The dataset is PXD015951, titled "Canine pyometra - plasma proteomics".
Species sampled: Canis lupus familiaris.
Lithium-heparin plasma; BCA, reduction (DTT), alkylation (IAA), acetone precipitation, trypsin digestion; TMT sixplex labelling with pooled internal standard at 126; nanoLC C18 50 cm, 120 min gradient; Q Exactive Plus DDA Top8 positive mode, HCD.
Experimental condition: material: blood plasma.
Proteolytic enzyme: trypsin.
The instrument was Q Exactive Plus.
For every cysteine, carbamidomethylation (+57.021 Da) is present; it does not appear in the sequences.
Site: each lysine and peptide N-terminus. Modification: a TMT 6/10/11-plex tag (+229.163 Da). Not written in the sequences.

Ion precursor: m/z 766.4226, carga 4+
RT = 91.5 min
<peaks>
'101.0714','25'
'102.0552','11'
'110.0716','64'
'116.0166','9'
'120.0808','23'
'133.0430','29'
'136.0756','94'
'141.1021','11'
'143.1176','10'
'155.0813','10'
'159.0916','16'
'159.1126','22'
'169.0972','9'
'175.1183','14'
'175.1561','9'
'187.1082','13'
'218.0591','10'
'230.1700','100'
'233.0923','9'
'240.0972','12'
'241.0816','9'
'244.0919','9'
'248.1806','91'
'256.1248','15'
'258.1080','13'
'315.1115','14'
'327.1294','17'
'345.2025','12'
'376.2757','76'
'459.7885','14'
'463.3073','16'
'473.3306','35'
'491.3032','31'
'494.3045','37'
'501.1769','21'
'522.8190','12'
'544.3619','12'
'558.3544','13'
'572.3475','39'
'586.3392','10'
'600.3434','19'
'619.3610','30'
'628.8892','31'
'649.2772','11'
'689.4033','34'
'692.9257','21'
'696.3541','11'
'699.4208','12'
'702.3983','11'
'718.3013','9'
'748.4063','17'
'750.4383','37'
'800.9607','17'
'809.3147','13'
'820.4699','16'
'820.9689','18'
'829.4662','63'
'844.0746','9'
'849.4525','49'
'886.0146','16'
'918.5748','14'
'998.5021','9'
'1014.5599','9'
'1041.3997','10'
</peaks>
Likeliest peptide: WKVDGVIQDTGIQESVTEQDK (confidence 99%)
Formula: C126[13C]12H223N30[15N]3O44
Monoisotopic mass: 3061.6540 Da
Error: +2.4 ppm
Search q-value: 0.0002
Order not shown by the fragments: W1-D4, Q13-E14, S15-V16
Fragment annotation: 101.07 Q immonium; 102.06 E immonium; 159.09 W immonium; 230.17 whole tag; 376.28 y1; 491.30 y2; 494.30 b4^2; 522.82 b5^2; 572.35 b6^2; 619.36 y3; 628.89 b7^2; 692.93 b8^2; 748.41 y4; 750.44 b9^2; 800.96 b10^2; 820.47 b11-18^2; 820.97 b11-17^2; 829.47 b11^2; 849.45 y5; 886.01 b12^2; 1014.56 b14^2